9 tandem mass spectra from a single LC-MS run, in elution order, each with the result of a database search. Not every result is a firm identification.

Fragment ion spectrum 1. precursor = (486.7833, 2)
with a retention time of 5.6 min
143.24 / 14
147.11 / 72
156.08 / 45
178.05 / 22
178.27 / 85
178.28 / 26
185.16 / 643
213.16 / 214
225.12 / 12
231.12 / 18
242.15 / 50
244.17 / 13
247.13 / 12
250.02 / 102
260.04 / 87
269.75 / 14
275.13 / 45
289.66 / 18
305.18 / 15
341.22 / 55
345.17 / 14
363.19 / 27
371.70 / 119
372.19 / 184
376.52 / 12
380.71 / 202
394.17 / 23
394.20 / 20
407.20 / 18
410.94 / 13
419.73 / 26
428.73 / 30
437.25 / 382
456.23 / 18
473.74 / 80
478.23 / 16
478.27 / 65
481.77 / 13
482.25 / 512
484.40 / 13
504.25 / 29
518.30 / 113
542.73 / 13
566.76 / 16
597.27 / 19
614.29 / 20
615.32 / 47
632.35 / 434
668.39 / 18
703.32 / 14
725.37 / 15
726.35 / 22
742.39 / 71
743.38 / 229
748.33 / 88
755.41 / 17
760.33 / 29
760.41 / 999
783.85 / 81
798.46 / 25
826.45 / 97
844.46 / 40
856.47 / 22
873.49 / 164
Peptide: VLQNGRSAK - 99%
Assigned peaks:
147.11,y(1)+
305.18,y(3)+
518.30,y(5)+
632.35,y(6)+
760.41,y(7)+
380.71,y(7)++
873.49,y(8)+
437.25,y(8)++
213.16,b(2)+
341.22,b(3)+
668.39,b(6)+
755.41,b(7)+
826.45,b(8)+
615.32,y(6)-NH3+
742.39,y(7)-H2O+
743.38,y(7)-NH3+
371.70,y(7)-H2O++
372.19,y(7)-NH3++
856.47,y(8)-NH3+
428.73,y(8)-NH3++
185.16,a(2)+
798.46,a(8)+
478.27,precursor-NH3++
242.15,internal LQ
456.23,internal QNGR

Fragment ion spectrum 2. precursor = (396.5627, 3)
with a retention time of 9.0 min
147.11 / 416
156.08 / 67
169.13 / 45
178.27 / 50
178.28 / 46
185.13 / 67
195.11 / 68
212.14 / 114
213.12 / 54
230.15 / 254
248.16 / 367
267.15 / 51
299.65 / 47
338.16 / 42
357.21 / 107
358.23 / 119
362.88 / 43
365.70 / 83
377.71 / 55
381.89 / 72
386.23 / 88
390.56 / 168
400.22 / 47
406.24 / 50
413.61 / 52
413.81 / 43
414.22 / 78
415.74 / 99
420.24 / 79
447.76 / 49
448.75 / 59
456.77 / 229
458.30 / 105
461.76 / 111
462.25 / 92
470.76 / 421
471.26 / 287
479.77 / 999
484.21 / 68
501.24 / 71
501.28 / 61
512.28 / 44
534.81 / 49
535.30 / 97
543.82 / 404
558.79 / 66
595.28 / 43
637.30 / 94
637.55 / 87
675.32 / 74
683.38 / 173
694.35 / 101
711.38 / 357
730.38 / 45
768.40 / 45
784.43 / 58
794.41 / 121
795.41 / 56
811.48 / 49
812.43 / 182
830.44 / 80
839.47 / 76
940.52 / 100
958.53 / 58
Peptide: TKQDRTPLTK - 99%
Assigned peaks:
147.11,y(1)+
248.16,y(2)+
458.30,y(4)+
358.23,y(6)++
415.74,y(7)++
958.53,y(8)+
479.77,y(8)++
543.82,y(9)++
362.88,y(9)+++
230.15,b(2)+
730.38,b(6)+
365.70,b(6)++
414.22,b(7)++
940.52,b(8)+
470.76,b(8)++
471.26,y(8)-NH3++
534.81,y(9)-H2O++
535.30,y(9)-NH3++
212.14,b(2)-H2O+
213.12,b(2)-NH3+
461.76,b(8)-H2O++
462.25,b(8)-NH3++
512.28,b(9)-H2O++
390.56,precursor-H2O+++
501.24,internal QDRT

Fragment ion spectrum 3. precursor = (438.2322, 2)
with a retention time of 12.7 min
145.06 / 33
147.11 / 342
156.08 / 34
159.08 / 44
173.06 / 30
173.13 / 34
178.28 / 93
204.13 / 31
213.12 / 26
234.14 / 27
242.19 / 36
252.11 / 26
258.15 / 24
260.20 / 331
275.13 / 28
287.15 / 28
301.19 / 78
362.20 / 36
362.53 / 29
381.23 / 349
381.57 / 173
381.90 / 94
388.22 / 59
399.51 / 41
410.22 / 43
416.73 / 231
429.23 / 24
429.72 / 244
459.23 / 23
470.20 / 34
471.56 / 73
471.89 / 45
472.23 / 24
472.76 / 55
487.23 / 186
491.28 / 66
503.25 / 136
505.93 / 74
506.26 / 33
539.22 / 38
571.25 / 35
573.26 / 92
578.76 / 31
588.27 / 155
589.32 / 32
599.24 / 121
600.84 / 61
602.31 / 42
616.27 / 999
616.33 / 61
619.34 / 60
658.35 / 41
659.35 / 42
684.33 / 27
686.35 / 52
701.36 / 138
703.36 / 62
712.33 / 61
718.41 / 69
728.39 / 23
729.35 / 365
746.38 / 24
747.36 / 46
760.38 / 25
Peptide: SNREEIK - 45% / DRNTELK - 25%
More than one peptide fits the precursor and some of the fragments.
Assigned peaks for the first candidate:
147.11,y(1)+
260.20,y(2)+
487.23,b(4)+
616.27,b(5)+
729.35,b(6)+
242.19,y(2)-H2O+
470.20,b(4)-NH3+
599.24,b(5)-NH3+
712.33,b(6)-NH3+
459.23,a(4)+
588.27,a(5)+
701.36,a(6)+
429.23,precursor-H2O++
429.72,precursor-NH3++

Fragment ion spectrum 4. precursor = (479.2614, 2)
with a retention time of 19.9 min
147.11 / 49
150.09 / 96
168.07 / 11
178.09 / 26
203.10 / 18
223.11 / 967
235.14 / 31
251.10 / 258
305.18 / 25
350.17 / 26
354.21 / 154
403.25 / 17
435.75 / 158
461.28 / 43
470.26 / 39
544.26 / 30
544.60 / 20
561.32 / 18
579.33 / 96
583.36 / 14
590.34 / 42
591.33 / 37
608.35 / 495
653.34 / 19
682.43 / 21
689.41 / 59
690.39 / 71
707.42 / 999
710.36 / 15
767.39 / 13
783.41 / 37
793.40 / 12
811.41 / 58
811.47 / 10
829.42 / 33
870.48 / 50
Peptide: SYVFRGTK - 99%
Assigned peaks:
147.11,y(1)+
305.18,y(3)+
461.28,y(4)+
608.35,y(5)+
707.42,y(6)+
354.21,y(6)++
870.48,y(7)+
435.75,y(7)++
251.10,b(2)+
350.17,b(3)+
653.34,b(5)+
710.36,b(6)+
811.41,b(7)+
590.34,y(5)-H2O+
591.33,y(5)-NH3+
689.41,y(6)-H2O+
690.39,y(6)-NH3+
793.40,b(7)-H2O+
223.11,a(2)+
783.41,a(7)+
470.26,precursor-H2O++
403.25,internal VFR

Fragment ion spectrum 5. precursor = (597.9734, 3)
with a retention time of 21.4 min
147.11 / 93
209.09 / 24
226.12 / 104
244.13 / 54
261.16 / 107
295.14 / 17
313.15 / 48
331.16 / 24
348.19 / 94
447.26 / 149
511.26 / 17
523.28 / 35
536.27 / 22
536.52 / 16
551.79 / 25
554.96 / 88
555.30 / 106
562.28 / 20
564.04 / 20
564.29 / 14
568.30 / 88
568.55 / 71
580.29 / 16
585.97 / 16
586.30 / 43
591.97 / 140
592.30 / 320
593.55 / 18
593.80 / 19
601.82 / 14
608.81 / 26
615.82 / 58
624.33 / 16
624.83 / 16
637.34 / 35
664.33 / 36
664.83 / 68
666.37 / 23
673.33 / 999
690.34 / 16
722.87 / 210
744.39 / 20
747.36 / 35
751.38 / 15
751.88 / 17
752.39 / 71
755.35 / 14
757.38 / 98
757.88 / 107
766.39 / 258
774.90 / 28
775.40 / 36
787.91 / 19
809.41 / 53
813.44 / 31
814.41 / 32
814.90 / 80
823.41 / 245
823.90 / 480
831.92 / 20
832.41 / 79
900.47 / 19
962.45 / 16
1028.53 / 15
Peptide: ERQRLFSQGQDVSNK - 99%
Assigned peaks:
147.11,y(1)+
261.16,y(2)+
348.19,y(3)+
447.26,y(4)+
562.28,y(5)+
690.34,y(6)+
747.36,y(7)+
962.45,y(9)+
554.96,y(14)+++
523.28,b(8)++
551.79,b(9)++
615.82,b(10)++
673.33,b(11)++
722.87,b(12)++
766.39,b(13)++
823.41,b(14)++
244.13,y(2)-NH3+
331.16,y(3)-NH3+
666.37,b(5)-NH3+
813.44,b(6)-NH3+
900.47,b(7)-NH3+
1028.53,b(8)-NH3+
664.33,b(11)-H2O++
664.83,b(11)-NH3++
757.38,b(13)-H2O++
814.41,b(14)-H2O++
814.90,b(14)-NH3++
591.97,precursor-H2O+++
592.30,precursor-NH3+++
555.30,y(14)+++ 13C
757.88,b(13)-H2O++ 13C
823.90,b(14)++ 13C

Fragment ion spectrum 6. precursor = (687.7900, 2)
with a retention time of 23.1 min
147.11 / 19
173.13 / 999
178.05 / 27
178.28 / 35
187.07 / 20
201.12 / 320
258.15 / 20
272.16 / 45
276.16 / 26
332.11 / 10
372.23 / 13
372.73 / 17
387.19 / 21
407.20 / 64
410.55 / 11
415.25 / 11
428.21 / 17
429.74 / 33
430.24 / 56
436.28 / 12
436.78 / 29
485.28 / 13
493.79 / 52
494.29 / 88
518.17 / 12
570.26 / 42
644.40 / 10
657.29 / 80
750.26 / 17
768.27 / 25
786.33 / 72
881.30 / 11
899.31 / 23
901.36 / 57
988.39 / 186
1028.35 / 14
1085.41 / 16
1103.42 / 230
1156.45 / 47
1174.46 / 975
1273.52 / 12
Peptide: TVADSDESYMEK - 99%
Assigned peaks:
147.11,y(1)+
276.16,y(2)+
407.20,y(3)+
570.26,y(4)+
657.29,y(5)+
786.33,y(6)+
901.36,y(7)+
988.39,y(8)+
1103.42,y(9)+
1174.46,y(10)+
1273.52,y(11)+
201.12,b(2)+
272.16,b(3)+
387.19,b(4)+
258.15,y(2)-H2O+
1085.41,y(9)-H2O+
1156.45,y(10)-H2O+
173.13,a(2)+
187.07,internal AD
332.11,internal SDE

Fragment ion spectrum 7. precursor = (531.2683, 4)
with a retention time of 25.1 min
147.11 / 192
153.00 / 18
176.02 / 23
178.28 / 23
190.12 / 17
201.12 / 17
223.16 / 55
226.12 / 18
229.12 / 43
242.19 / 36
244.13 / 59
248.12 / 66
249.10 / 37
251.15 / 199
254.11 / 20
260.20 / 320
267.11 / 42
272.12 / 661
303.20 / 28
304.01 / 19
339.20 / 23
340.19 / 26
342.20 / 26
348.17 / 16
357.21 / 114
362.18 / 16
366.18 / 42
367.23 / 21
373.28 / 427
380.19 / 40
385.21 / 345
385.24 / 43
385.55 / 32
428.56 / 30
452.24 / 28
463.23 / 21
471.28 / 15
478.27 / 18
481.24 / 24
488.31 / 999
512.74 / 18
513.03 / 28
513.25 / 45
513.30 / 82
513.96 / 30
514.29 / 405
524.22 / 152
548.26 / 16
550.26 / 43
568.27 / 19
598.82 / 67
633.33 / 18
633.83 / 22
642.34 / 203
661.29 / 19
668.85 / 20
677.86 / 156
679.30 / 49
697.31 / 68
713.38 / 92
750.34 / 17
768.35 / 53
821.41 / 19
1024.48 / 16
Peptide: EHLTSEAASGNHRLTEELK - 99%
Assigned peaks:
147.11,y(1)+
260.20,y(2)+
598.82,y(10)++
642.34,y(11)++
428.56,y(11)+++
677.86,y(12)++
452.24,y(12)+++
713.38,y(13)++
821.41,y(15)++
267.11,b(2)+
380.19,b(3)+
481.24,b(4)+
568.27,b(5)+
697.31,b(6)+
768.35,b(7)+
242.19,y(2)-H2O+
633.33,y(11)-H2O++
633.83,y(11)-NH3++
668.85,y(12)-H2O++
249.10,b(2)-H2O+
362.18,b(3)-H2O+
463.23,b(4)-H2O+
550.26,b(5)-H2O+
679.30,b(6)-H2O+
750.34,b(7)-H2O+
254.11,internal EAA-H2O
272.12,internal EAA

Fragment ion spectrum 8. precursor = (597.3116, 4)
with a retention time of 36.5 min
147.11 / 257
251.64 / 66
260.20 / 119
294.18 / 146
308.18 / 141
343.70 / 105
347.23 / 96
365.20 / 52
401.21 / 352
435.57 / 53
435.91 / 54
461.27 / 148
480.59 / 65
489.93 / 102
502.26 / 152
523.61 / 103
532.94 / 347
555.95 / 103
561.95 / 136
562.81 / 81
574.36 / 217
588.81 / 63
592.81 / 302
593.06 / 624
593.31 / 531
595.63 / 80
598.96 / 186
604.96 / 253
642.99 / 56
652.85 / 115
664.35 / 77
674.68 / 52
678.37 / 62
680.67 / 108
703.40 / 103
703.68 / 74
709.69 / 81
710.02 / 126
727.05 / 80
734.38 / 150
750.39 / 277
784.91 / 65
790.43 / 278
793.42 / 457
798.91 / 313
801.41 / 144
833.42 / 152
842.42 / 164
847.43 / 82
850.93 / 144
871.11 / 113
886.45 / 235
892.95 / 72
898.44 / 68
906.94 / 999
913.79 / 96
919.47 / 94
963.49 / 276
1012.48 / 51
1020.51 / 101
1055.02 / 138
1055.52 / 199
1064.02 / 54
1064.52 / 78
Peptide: HARHIADLRAYYESEINSLK - 99%
Assigned peaks:
147.11,y(1)+
260.20,y(2)+
347.23,y(3)+
461.27,y(4)+
574.36,y(5)+
703.40,y(6)+
790.43,y(7)+
919.47,y(8)+
793.42,y(13)++
850.93,y(14)++
886.45,y(15)++
674.68,y(17)+++
750.39,y(19)+++
365.20,b(3)+
502.26,b(4)+
251.64,b(4)++
308.18,b(5)++
343.70,b(6)++
801.41,b(7)+
401.21,b(7)++
652.85,b(11)++
435.57,b(11)+++
734.38,b(12)++
489.93,b(12)+++
798.91,b(13)++
532.94,b(13)+++
842.42,b(14)++
561.95,b(14)+++
906.94,b(15)++
604.96,b(15)+++
963.49,b(16)++
1020.51,b(17)++
680.67,b(17)+++
1064.02,b(18)++
709.69,b(18)+++
1064.52,y(9)-H2O+
784.91,y(13)-NH3++
562.81,b(10)-NH3++
833.42,b(14)-H2O++
898.44,b(15)-NH3++
1055.02,b(18)-H2O++
1055.52,b(18)-NH3++
592.81,precursor-H2O++++
593.06,precursor-NH3++++
435.91,b(11)+++ 13C
593.31,precursor-NH3++++ 13C
710.02,b(18)+++ 13C

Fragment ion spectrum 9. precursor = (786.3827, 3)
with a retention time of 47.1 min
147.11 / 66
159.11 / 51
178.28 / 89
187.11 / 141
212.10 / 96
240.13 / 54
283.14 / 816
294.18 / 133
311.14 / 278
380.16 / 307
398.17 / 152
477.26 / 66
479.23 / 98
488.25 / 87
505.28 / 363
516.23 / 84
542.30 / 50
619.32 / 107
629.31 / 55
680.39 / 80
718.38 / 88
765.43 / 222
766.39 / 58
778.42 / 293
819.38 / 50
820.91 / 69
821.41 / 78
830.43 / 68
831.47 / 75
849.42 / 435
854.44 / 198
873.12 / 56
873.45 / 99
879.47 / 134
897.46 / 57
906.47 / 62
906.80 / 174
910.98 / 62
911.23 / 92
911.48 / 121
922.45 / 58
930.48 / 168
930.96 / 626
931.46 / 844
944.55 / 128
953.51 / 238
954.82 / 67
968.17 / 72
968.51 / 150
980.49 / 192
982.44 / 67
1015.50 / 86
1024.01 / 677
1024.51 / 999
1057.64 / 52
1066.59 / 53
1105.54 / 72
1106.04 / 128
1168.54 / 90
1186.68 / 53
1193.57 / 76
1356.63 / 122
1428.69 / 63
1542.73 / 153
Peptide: FYSVYGSGQRAFDLFNPNFK - 99%
Assigned peaks:
147.11,y(1)+
294.18,y(2)+
505.28,y(4)+
619.32,y(5)+
766.39,y(6)+
879.47,y(7)+
820.91,y(14)++
849.42,y(15)++
930.96,y(16)++
980.49,y(17)++
1024.01,y(18)++
1105.54,y(19)++
311.14,b(2)+
398.17,b(3)+
488.25,y(4)-NH3+
922.45,y(16)-NH3++
1015.50,y(18)-NH3++
380.16,b(3)-H2O+
479.23,b(4)-H2O+
283.14,a(2)+
159.11,internal SV-CO
187.11,internal SV
212.10,internal NP
821.41,y(14)++ 13C
931.46,y(16)++ 13C
1024.51,y(18)++ 13C
1106.04,y(19)++ 13C

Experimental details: Species in the dataset: Homo sapiens and Mus musculus. The sample: genotype: JMJD5 catalytically dead mutant. Enzyme: trypsin. Note that the data were acquired on Orbitrap Fusion Lumos with HCD fragmentation.